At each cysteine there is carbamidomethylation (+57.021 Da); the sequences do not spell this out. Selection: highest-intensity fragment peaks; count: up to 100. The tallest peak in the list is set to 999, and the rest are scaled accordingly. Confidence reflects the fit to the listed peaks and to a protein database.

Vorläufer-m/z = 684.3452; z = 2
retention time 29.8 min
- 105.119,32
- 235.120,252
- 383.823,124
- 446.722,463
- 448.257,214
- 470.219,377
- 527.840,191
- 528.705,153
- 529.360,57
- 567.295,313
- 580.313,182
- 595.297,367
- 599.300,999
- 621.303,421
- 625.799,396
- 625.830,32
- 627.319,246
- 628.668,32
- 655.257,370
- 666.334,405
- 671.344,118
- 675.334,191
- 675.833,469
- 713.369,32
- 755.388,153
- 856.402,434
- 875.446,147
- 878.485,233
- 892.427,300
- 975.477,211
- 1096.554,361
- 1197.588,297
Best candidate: VATFGHQYAFAR (very strong)
Calculated mass: 1366.6782 Da; Cleavages seen: 6 of 11; Species: Chlamydomonas reinhardtii; Observed mass: 1366.676 Da; Residues whose order the peaks leave open: V1-A2, F4-G5, Y8-A9, F10-R12
What each peak is:
y5+ 627.319
y6+ 755.388
y7+ 892.427
y7++ 446.722
y9+ 1096.554
y10+ 1197.588
y10++ 599.300
b9+ 975.477
y11-H2O++ 625.799
b6-H2O+ 595.297
prec-H2O++ 675.334
prec-NH3++ 675.833
int. FGHQ 470.219

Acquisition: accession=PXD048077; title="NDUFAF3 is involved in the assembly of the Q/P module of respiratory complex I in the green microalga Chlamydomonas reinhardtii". Organism: Chlamydomonas reinhardtii. The study asks how mitochondrial complex I, including the ferredoxin bridge and carbonic anhydrase domain, is assembled in Chlamydomonas reinhardtii, focusing on the assembly factor NDUFAF3. Mitochondria from a strain with C-terminally 3xFLAG-tagged NDUFAF3 were used for anti-FLAG immunoprecipitations, compared with wild-type mitochondria. Protein G immunoprecipitations with or without TYKY antibodies were also run, and interacting proteins were identified by mass spectrometry. Recorded for this sample: material: purified mitochondria; extract: immunoprecipitation eluate. Proteolysis was carried out with trypsin. Spectra from Q Exactive.